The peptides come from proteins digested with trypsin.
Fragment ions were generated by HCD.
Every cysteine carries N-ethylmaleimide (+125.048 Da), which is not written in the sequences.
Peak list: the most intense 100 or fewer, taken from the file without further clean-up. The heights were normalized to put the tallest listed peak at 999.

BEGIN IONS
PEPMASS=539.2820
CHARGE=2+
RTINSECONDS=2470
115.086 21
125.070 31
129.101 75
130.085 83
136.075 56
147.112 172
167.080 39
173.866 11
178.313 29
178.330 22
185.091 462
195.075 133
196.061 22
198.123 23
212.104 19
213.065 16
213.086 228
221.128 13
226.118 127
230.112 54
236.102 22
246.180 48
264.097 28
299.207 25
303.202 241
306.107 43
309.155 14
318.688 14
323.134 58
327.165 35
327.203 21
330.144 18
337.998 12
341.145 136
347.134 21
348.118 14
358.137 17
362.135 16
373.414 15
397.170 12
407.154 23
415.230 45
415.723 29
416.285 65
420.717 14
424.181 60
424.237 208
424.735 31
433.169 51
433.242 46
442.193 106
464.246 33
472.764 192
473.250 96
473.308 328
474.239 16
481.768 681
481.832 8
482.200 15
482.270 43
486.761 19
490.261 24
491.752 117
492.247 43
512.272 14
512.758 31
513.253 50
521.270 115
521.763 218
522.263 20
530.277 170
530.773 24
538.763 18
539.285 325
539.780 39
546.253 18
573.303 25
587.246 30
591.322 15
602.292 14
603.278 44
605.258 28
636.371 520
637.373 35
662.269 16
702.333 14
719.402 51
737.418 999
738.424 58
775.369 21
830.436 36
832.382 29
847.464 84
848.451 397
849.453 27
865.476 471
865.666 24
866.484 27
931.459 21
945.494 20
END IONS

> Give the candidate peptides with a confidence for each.
DPQTYGLGVK (secure, 99%)

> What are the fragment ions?
129.10 is y1-H2O+, 130.09 is y1-NH3+, 136.08 is immonium Y, 147.11 is y1+, 185.09 is a2+, 195.08 is b2-H2O+, 198.12 is internal-PQ-CO, 212.10 is internal-QT-H2O, 213.09 is b2+, 226.12 is internal-PQ, 230.11 is internal-QT, 246.18 is y2+, 303.20 is y3+, 309.16 is internal-PQT-H2O, 318.69 is y6++, 323.13 is b3-H2O+, 327.17 is internal-PQT, 327.20 is internal-GLGV, 341.15 is b3+, 416.29 is y4+, 424.18 is b4-H2O+, 424.24 is y8-H2O++, 424.74 is y8-H2O++ isotope, 433.24 is y8++, 442.19 is b4+, 472.76 is y9-H2O++, 473.25 is y9-NH3++, 473.31 is y5+, 481.77 is y9++, 482.27 is y9++ isotope, 530.28 is prec-H2O++, 539.29 is prec++, 587.25 is b5-H2O+, 605.26 is b5+, 636.37 is y6+, 637.37 is y6+ isotope, 662.27 is b6+, 719.40 is y7-H2O+, 737.42 is y7+, 738.42 is y7+ isotope, 775.37 is b7+, 832.38 is b8+, 847.46 is y8-H2O+, 848.45 is y8-NH3+, 849.45 is y8-NH3+ isotope, 865.48 is y8+, 866.48 is y8+ isotope, 931.46 is b9+, 945.49 is y9-NH3+

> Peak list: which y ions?
y1, y2, y3, y4, y5, y6, y7, y8 and y9.

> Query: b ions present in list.
b2, b3, b4, b5, b6, b7, b8 and b9.